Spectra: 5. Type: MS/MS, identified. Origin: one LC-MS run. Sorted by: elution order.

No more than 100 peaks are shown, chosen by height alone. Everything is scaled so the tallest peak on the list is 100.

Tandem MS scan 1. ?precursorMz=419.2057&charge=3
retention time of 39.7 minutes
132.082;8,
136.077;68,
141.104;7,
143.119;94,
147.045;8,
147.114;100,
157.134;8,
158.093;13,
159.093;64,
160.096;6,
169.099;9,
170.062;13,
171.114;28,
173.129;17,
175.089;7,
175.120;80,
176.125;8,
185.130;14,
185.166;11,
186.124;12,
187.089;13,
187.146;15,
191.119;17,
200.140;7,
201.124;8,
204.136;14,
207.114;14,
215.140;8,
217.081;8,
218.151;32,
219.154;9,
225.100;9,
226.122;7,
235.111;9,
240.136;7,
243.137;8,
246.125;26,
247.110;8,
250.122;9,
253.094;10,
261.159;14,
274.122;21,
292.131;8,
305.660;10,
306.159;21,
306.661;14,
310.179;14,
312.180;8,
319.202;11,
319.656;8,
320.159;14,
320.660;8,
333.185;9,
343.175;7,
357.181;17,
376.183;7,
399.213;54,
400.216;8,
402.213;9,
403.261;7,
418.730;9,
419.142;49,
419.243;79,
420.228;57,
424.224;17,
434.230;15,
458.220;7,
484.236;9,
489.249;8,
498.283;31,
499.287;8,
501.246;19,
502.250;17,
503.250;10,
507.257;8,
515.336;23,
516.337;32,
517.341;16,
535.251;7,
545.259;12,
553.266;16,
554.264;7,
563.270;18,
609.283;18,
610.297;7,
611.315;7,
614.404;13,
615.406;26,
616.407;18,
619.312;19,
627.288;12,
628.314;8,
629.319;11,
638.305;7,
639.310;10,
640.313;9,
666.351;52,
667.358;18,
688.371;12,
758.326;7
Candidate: KQYSWEDTAK
Match probability: 0.99
Competing matches: n/a
Peak assignments: y1 = 147.114 | Imm-Y = 136.077 | Imm-W = 159.093 | y2 = 218.151 | y5 = 563.270 | y4 = 434.230 | y5-H2O = 545.259 | y3 = 319.202 | b3-H2O = 402.213 | y2 13C = 219.154 | b4 = 507.257 | y2-NH3 = 201.124 | b4-H2O = 489.249 | y2-H2O = 200.140 | b2-NH3 = 240.136 | Imm-W 13C = 160.096
Probable second peptide in the scan: RADGTHVINLR, charge 3, m/z 417.90; its peaks: y1 = 175.120 | b3 = 343.175 | b5 = 501.246 | y4 = 515.336 | y5 = 614.404 | b6 = 638.305

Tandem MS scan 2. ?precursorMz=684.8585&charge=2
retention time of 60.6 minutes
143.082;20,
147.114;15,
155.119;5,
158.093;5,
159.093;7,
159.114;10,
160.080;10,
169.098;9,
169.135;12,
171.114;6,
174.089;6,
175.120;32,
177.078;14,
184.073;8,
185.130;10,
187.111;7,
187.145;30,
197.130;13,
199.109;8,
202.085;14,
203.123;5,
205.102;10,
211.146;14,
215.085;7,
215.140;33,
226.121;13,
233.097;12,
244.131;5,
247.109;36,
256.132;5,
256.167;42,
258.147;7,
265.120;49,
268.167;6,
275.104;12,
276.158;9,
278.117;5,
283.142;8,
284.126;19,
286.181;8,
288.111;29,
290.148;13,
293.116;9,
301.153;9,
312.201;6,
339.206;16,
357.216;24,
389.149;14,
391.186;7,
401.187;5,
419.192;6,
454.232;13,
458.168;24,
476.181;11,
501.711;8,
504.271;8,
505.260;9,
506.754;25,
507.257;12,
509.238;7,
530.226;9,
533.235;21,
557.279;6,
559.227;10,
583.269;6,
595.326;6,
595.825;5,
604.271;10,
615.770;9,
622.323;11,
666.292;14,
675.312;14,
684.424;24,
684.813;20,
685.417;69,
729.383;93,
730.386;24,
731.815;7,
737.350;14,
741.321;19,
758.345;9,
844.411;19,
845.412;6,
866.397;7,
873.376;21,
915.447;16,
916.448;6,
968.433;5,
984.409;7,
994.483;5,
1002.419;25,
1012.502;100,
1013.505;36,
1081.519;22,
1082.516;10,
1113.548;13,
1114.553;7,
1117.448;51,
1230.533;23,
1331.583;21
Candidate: AALTPADPQLDEK
Match probability: 0.99
Competing matches: n/a
Peak assignments: y9 = 1012.502 | y6 = 729.383 | b3 = 256.167 | y9 13C = 1013.505 | y9 2+ = 506.754 | b4 = 357.216 | y6 13C = 730.386 | b2 = 143.082 | y7 = 844.411 | internal-PAD = 284.126 | y8 = 915.447 | b4-H2O = 339.206 | y1 = 147.114 | internal-DPQL = 454.232 | y10 = 1113.548 | y9 2+ 13C = 507.257 | b7-H2O = 622.323 | y2 = 276.158 | y4 = 504.271 | internal-PADPQ = 509.238 | y2-H2O = 258.147 | y3 = 391.186 | y10 13C = 1114.553 | y7 13C = 845.412 | y10 2+ = 557.279 | y8 13C = 916.448 | y9-H2O = 994.483

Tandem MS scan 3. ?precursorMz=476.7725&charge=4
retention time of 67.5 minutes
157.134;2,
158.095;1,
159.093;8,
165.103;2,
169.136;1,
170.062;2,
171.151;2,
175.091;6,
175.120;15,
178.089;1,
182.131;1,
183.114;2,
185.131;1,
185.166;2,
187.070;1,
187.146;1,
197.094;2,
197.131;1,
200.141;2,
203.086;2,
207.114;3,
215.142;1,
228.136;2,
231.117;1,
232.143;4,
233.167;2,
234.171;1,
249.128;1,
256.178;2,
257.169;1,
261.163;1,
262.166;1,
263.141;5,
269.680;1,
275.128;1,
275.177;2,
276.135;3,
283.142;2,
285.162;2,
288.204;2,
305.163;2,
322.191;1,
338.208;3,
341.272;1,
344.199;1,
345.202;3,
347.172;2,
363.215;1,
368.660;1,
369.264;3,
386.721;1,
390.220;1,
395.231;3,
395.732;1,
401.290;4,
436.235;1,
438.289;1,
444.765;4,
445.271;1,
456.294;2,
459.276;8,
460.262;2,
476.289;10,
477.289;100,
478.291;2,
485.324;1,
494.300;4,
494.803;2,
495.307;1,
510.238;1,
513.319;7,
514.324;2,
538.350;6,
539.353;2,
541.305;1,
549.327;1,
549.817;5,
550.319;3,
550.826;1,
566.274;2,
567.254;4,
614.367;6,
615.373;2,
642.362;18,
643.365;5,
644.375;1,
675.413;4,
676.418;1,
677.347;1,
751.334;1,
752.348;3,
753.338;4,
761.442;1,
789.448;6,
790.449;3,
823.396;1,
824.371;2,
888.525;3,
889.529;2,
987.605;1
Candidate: RVLSGEFQVVNHHLLR
Match probability: 0.99
Competing matches: n/a
Peak assignments: b6 = 642.362 | y1 = 175.120 | b5 = 513.319 | y6 = 789.448 | y4 = 538.350 | a6 = 614.367 | b6 13C = 643.365 | y9-NH3 2+ = 549.817 | y8 2+ = 494.300 | y7 2+ = 444.765 | y5 = 675.413 | y3 = 401.290 | y7 = 888.525 | y6 2+ = 395.231 | y6 13C = 790.449 | b3 = 369.264 | internal-FQ = 276.135 | y9-NH3 2+ 13C = 550.319 | y5 2+ = 338.208 | b4 = 456.294 | y8 2+ 13C = 494.803 | internal-QV-CO = 200.141 | y4 13C = 539.353 | internal-QV = 228.136 | b5 13C = 514.324 | b2 = 256.178 | y2 = 288.204 | y7 13C = 889.529 | a6 13C = 615.373 | y1-NH3 = 158.095 | a5 = 485.324 | y6-NH3 2+ = 386.721 | y5 13C = 676.418 | y8 2+ 13C2 = 495.307 | y7 2+ 13C = 445.271 | y4 2+ = 269.680 | y4-NH3 2+ = 261.163 | b4-H2O = 438.289 | a3 = 341.272 | internal-HH = 275.128 | y6 2+ 13C = 395.732 | b6 13C2 = 644.375

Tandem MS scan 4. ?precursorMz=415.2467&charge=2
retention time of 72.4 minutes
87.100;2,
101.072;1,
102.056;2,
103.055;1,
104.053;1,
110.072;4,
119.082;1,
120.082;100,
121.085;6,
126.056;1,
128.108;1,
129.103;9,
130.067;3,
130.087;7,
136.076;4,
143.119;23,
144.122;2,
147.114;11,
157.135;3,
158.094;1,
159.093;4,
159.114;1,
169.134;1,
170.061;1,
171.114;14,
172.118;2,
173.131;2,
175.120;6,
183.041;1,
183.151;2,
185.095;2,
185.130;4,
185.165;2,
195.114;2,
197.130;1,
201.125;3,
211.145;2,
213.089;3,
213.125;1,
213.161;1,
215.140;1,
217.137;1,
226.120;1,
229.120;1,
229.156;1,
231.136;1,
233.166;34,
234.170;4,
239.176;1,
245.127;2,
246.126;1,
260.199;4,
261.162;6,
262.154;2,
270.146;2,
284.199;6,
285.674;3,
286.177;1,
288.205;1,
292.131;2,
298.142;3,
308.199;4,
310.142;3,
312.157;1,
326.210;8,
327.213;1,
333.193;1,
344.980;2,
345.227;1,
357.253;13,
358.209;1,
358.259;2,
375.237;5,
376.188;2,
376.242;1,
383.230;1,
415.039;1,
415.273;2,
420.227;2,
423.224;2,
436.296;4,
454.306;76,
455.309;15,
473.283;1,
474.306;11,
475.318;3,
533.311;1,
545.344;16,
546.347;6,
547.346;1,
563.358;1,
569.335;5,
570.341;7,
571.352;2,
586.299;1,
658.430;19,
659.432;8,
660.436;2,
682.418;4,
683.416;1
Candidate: FLDPPLK
Match probability: 0.99
Competing matches: n/a
Peak assignments: Imm-F = 120.082 | y4 = 454.306 | a2 = 233.166 | y4 13C = 455.309 | y3 = 357.253 | y1 = 147.114 | y1-H2O = 129.103 | y1-NH3 = 130.087 | Imm-F 13C = 121.085 | b2 = 261.162 | y5 = 569.335 | y2 = 260.199 | y4-H2O = 436.296 | y6 = 682.418 | internal-PPL = 308.199 | a2 13C = 234.170 | internal-DPP = 310.142 | internal-LD-CO = 201.125 | internal-DP = 213.089 | internal-PL = 211.145 | internal-PL-CO = 183.151 | internal-PP = 195.114 | y3 13C = 358.259 | b3 = 376.188 | internal-DP-CO = 185.095 | internal-LDPP = 423.224 | internal-LD = 229.120 | y6 13C = 683.416
Probable second peptide in the scan: AVLAVLSR, charge 2, m/z 414.77; its peaks: b2 = 171.114 | y1 = 175.120 | y2 = 262.154 | b3 = 284.199 | y3 = 375.237 | y4 = 474.306 | y5 = 545.344 | y6 = 658.430

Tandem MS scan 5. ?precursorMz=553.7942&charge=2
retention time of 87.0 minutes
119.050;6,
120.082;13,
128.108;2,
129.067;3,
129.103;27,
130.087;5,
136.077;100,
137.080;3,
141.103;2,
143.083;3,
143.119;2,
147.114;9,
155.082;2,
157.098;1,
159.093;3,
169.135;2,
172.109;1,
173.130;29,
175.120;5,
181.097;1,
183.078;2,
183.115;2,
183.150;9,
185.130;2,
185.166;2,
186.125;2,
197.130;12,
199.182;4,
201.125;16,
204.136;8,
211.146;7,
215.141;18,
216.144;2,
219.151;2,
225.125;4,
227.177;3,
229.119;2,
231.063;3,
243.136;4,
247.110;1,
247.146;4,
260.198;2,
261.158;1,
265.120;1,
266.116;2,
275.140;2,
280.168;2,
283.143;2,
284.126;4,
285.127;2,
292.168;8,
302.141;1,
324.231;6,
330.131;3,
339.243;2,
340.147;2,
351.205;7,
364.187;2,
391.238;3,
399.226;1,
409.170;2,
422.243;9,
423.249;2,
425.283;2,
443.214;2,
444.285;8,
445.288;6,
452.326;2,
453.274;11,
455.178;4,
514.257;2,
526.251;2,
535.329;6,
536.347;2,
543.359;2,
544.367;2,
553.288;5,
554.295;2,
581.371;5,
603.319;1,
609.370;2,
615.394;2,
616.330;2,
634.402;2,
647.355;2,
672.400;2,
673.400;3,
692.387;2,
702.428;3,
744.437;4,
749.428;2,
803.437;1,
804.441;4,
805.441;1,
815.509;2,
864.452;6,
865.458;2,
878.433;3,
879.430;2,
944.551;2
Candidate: EIDDVIAFGK
Match probability: 0.99
Competing matches: n/a
Peak assignments: y1-H2O = 129.103 | a2 = 215.141 | Imm-F = 120.082 | y4 = 422.243 | y1 = 147.114 | y2 = 204.136 | y3 = 351.205 | y5 = 535.329 | y8 = 864.452 | y1-NH3 = 130.087 | b4-H2O = 455.178 | b2 = 243.136 | b2-H2O = 225.125 | internal-DDV = 330.131 | y6 = 634.402 | y7 = 749.428 | y8 13C = 865.458 | y2-H2O = 186.125 | internal-IDDV = 443.214 | y4 13C = 423.249 | a2 13C = 216.144 | internal-DVIA = 399.226

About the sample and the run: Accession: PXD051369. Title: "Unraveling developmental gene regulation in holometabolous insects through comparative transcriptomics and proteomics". Biological source: Bombyx mori. Conditions of this sample: material: whole animal; time: egg, freshly laid (white); stage: egg. Digestion: trypsin. Precursors were fragmented using HCD; instrument: Orbitrap Exploris 480.